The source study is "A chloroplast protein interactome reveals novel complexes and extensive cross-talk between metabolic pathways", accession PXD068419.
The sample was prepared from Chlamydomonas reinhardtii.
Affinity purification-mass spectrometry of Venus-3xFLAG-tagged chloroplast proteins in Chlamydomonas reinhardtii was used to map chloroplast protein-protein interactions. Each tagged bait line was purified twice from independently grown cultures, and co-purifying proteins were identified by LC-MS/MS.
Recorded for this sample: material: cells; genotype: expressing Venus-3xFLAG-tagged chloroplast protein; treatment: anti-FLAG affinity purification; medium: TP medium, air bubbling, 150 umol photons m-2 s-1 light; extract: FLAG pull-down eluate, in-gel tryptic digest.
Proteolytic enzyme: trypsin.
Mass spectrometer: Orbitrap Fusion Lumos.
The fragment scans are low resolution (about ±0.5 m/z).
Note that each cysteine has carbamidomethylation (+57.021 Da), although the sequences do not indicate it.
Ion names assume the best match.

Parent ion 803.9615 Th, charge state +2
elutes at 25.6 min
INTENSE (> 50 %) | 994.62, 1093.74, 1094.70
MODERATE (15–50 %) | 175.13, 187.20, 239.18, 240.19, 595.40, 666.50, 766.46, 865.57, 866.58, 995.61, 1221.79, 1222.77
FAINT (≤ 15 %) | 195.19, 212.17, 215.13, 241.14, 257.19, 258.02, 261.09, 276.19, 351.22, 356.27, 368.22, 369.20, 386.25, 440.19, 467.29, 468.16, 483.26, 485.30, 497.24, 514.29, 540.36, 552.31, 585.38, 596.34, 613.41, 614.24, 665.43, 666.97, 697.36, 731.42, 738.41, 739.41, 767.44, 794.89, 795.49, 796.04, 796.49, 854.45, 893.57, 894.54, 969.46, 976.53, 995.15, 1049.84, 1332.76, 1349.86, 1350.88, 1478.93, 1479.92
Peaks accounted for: 175.13 y1; 240.19 b2-H2O; 368.22 b3-H2O; 386.25 b3; 497.24 b4-NH3; 514.29 b4; 552.31 y4; 585.38 a5; 595.40 b5-H2O; 613.41 b5; 665.43 y5; 666.50 y11-H2O(2+); 766.46 y6; 767.44 y6 M+1; 794.89 precursor-H2O(2+); 865.57 y7; 866.58 y7 M+1; 976.53 y8-H2O; 994.62 y8; 1093.74 y9; 1094.70 y9 M+1; 1221.79 y10; 1222.77 y10 M+1; 1332.76 y11-NH3; 1349.86 y11; 1350.88 y11 M+1; 1478.93 y12
Peptide: KEQKVEVTIYTLR
Certainty: high
Alternative assignments: none found
Formula: C72H123N19O22
Cleavages seen: 10 of 12
Source protein: Sigma 54 modulation/S30EA ribosomal protein C-terminal domain-containing protein (CHLRE_05g237450v5, A0A2K3DSW0)
Protein positions: 124-136